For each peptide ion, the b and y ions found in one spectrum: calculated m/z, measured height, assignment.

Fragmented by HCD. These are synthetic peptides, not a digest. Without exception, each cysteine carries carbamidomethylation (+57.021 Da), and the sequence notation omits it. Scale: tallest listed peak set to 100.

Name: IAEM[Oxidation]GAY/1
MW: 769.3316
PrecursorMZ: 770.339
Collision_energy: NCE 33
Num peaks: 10
182.081 21 y1+
185.128 61 b2+
253.118 9 y2+
310.140 9 y3+
314.171 100 b3+
457.175 23 y4+
461.206 23 b4+
518.228 15 b5+
586.218 9 y5+
589.265 18 b6+

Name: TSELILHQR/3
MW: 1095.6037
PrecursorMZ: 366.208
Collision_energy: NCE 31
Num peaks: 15
175.119 24 y1+
189.087 35 b2+
220.622 19 y3++
277.164 17 y4++
303.178 29 y2+
318.130 2 b3+
333.706 10 y5++
390.248 9 y6++
431.214 1 b4+
440.236 70 y3+
454.769 1 y7++
498.285 2 y8++
553.320 100 y4+
666.405 51 y5+
779.489 20 y6+

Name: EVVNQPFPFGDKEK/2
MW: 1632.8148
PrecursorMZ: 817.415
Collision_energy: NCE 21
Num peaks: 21
147.113 3 y1+
229.118 11 b2+
276.155 2 y2+
328.187 8 b3+
404.250 10 y3+
442.230 9 b4+
532.774 2 y9++
570.288 31 b5+
576.299 7 y5+
653.825 34 y11++
703.359 55 y12++
723.367 2 y6+
752.893 14 y13++
814.409 14 b7+
820.420 31 y7+
967.488 2 y8+
1064.541 100 y9+
1192.600 7 y10+
1230.579 4 b11+
1306.643 12 y11+
1487.717 2 b13+

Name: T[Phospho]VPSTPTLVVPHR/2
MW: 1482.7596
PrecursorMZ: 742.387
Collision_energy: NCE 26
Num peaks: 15
175.119 2 y1+
409.231 13 y3+
411.253 1 y7++
459.780 4 y8++
508.299 6 y4+
510.303 5 y9++
602.346 100 y11++
607.367 5 y5+
651.880 4 y12++
720.452 1 y6+
821.499 1 y7+
918.552 32 y8+
1019.600 5 y9+
1106.632 4 y10+
1203.684 18 y11+

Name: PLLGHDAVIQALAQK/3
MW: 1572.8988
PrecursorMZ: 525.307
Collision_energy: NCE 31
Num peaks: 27
147.113 36 y1+
211.144 30 b2+
259.658 10 b5++
275.171 14 y2+
317.171 65 b6++
346.208 26 y3+
352.690 100 b7++
402.224 26 b8++
459.293 24 y4+
518.309 6 b5+
522.795 11 b10++
530.330 56 y5+
558.314 14 b11++
597.336 8 y11++
625.846 9 y12++
633.336 9 b6+
658.388 56 y6+
682.388 20 y13++
704.373 38 b7+
738.930 13 y14++
771.472 46 y7+
803.441 68 b8+
870.541 16 y8+
916.525 22 b9+
941.578 7 y9+
1056.605 6 y10+
1115.621 5 b11+

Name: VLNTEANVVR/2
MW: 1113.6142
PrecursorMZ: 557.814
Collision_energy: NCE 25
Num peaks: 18
175.119 7 y1+
213.160 63 b2+
274.187 7 y2+
327.203 18 b3+
373.256 3 y3+
394.717 3 y7++
428.250 7 b4+
451.738 19 y8++
487.299 10 y4+
508.280 14 y9++
557.293 6 b5+
558.336 46 y5+
628.330 1 b6+
687.378 31 y6+
788.426 36 y7+
841.441 2 b8+
902.469 100 y8+
1015.553 6 y9+

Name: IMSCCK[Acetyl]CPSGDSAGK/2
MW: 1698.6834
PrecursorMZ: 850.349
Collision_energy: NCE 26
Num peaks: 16
204.134 10 y2+
245.132 24 b2+
275.171 7 y3+
362.203 10 y4+
534.252 7 y6+
604.755 9 y11++
684.771 12 y12++
718.337 100 y8+
728.287 64 y13++
793.807 11 y14++
822.331 6 b6+
878.367 60 y9+
982.361 10 b7+
1048.473 10 y10+
1208.503 21 y11+
1455.566 29 y13+

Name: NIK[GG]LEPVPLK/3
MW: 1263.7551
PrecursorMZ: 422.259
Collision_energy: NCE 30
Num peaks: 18
147.113 19 y1+
179.128 3 y3++
228.134 11 b2+
235.640 3 b3++
260.197 10 y2+
277.189 12 y5++
292.182 1 b4++
357.250 100 y3+
405.229 2 b6++
456.318 6 y4+
470.272 11 b3+
519.321 2 y8++
553.371 36 y5+
583.356 4 b4+
682.413 4 y6+
712.399 6 b5+
795.497 4 y7+
809.452 1 b6+

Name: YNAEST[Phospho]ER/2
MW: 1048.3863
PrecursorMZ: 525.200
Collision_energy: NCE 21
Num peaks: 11
175.119 5 y1+
278.114 66 b2+
304.162 3 y2+
349.151 17 b3+
386.647 6 y6++
443.669 12 y7++
478.193 6 b4+
572.208 22 y4+
701.250 15 y5+
772.287 100 y6+
886.330 30 y7+

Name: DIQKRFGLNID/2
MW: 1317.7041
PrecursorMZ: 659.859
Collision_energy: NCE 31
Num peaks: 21
134.045 1 y1+
229.118 28 b2+
247.129 18 y2+
357.177 9 b3+
361.172 7 y3+
423.235 6 b7++
479.777 15 b8++
481.775 4 y8++
536.799 100 b9++
545.804 25 y9++
593.341 61 b10++
602.346 36 y10++
641.373 20 b5+
678.346 7 y6+
788.441 6 b6+
834.447 26 y7+
845.463 9 b7+
958.547 28 b8+
962.542 31 y8+
1072.590 32 b9+
1090.600 23 y9+